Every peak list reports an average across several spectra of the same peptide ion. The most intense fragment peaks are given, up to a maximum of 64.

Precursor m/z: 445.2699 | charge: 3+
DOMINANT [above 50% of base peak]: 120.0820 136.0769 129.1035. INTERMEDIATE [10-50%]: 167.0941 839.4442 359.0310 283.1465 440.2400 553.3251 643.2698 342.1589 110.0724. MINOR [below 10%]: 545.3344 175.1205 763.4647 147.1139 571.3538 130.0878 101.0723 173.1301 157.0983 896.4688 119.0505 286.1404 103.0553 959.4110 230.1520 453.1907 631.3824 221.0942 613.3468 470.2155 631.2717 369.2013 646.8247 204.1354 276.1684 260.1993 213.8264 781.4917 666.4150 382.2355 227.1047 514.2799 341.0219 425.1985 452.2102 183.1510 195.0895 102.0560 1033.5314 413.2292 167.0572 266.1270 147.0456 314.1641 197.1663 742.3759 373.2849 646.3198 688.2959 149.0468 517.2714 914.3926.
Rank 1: KLSLEPLIAH(cam)R (strong)
Mods: carbamidomethylation on H10 | Formula: C60H104N18O16 | Matched intensity: 14% | Bonds covered: 6 of 10 | Source protein: Galactitol 1-phosphate 5-dehydrogenase (gatD, P0A9S3) | Organism: Escherichia coli | Order not shown by the fragments: K1-E5
Ions assigned:
  102.06 imm E
  110.07 imm H
  175.12 y1
  369.20 y2
  382.24 y6 2+
  440.24 y3
  553.33 y4
  571.35 b5
  666.42 y5
  763.46 y6
  781.49 b7

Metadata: organism=Escherichia coli. Fragmentation technique: HCD.